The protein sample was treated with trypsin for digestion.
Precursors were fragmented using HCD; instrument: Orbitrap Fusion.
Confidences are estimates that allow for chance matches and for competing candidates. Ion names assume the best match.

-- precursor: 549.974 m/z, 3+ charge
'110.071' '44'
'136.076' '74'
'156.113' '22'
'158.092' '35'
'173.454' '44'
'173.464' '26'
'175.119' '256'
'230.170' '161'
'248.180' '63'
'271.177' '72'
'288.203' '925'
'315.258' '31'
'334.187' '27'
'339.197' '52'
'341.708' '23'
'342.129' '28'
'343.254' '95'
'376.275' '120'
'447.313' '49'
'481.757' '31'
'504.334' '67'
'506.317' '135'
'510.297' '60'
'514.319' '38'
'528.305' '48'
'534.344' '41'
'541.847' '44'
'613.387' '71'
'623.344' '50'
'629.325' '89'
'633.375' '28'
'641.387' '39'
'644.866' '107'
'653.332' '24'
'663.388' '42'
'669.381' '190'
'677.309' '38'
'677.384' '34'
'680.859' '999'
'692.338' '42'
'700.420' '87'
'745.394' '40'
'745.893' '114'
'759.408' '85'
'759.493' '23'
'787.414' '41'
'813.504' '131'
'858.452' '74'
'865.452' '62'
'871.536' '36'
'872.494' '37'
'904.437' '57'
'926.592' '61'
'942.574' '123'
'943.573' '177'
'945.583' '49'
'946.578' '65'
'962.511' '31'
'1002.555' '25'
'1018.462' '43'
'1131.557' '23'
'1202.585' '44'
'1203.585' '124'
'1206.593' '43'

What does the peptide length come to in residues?
It contains 11 residues.

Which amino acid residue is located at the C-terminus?
Arginine, symbol R.

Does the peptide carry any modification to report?
Reportable modification: yes; a TMT 6/10/11-plex tag on the N-terminus.

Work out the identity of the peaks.
* 175.119 = y1
* 288.203 = y2
* 629.325 = y5
* 653.332 = y10(2+)
* 343.254 = b1
* 506.317 = b2
* 669.381 = b3
* 510.297 = b6(2+)
* 623.344 = b8(2+)
* 680.859 = b9(2+)
* 158.092 = y1-17
* 271.177 = y2-17
* 865.452 = y7-17
* 962.511 = y8-17
* 481.757 = y8-17(2+)
* 1002.555 = b6-17
* 315.258 = a1
* 641.387 = a3
* 342.129 = internal PED
* 692.338 = internal PPRPED
* 136.076 = Y immonium
* 230.170 = tag ion

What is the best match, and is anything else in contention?
[+229.1629]-LYYPPRPEDLR, probability 99%
Probably co-isolated: [+229.1629]-GQVVSLIR/2 at m/z 550.85, with b3 514.319, b4 613.387, b5 700.420, b6 813.504, b7 926.592